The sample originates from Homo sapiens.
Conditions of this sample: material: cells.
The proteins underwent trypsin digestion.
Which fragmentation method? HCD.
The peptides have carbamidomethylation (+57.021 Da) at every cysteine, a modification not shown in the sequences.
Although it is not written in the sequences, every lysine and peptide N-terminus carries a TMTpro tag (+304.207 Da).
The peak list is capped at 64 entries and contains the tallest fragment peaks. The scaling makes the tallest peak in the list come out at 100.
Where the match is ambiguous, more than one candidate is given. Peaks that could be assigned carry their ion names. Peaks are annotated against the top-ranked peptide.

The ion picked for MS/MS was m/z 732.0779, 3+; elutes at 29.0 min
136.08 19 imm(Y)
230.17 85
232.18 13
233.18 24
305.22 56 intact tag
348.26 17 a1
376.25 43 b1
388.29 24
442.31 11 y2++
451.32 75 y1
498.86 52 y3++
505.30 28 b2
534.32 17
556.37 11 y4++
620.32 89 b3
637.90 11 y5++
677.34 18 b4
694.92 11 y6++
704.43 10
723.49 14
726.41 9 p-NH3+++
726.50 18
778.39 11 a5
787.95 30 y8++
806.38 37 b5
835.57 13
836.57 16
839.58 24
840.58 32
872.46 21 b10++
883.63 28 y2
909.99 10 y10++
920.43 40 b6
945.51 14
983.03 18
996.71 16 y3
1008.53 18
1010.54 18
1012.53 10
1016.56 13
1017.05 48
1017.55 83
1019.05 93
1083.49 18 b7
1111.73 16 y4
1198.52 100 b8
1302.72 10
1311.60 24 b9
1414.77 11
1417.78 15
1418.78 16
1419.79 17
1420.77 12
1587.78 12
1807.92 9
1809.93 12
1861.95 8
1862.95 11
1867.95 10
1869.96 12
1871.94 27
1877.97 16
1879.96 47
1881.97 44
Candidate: AEDGENYDIKK [99%]
Formula: C78[13C]21H159N17[15N]6O31
Theoretical neutral mass: 2193.2099 Da
Bond coverage: 10 of 10
Protein: Tubulin-specific chaperone A (TBCA, O75347)
Measured neutral mass: 2193.212 Da
Order not fixed by the main ion series: none